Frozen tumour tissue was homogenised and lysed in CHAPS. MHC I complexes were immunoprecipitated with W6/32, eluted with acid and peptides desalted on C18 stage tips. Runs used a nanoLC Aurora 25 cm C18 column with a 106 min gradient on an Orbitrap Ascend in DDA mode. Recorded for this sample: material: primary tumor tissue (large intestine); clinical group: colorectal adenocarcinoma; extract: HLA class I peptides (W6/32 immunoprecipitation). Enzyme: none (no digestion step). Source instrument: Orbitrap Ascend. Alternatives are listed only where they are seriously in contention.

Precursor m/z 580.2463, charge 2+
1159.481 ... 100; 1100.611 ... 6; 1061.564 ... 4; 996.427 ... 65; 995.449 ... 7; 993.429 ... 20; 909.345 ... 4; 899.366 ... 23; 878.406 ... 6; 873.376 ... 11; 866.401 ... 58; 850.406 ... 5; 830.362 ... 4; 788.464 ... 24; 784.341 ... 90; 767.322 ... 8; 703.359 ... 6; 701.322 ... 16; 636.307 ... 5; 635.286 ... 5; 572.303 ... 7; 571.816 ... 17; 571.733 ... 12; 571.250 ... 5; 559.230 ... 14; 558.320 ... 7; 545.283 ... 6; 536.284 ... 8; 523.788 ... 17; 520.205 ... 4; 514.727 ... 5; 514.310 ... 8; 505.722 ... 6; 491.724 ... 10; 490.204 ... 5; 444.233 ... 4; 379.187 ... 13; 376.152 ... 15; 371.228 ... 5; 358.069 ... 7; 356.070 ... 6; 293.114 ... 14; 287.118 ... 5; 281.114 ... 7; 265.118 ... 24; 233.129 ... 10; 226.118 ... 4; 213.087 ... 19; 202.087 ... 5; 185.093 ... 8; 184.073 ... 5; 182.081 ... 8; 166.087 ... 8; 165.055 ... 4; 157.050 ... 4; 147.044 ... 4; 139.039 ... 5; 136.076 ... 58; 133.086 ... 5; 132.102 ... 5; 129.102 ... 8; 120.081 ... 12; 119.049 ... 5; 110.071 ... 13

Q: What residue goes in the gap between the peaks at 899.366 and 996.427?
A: The gap amounts to 97.061; the matching residue is proline (P) at residue mass 97.053.

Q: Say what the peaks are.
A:
m/z 110.071: immonium H
m/z 136.076: immonium Y
m/z 233.129: a2
m/z 287.118: y2
m/z 376.152: b3
m/z 490.204: y9-NH3++
m/z 505.722: b9++
m/z 559.230: y5
m/z 571.733: precursor-NH3++
m/z 767.322: y7-NH3
m/z 784.341: y7
m/z 873.376: b8
m/z 899.366: y8
m/z 996.427: y9
m/z 1159.481: precursor

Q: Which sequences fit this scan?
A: YPDPQSANHM, probability 99%

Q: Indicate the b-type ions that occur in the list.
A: b3, b8 and b9.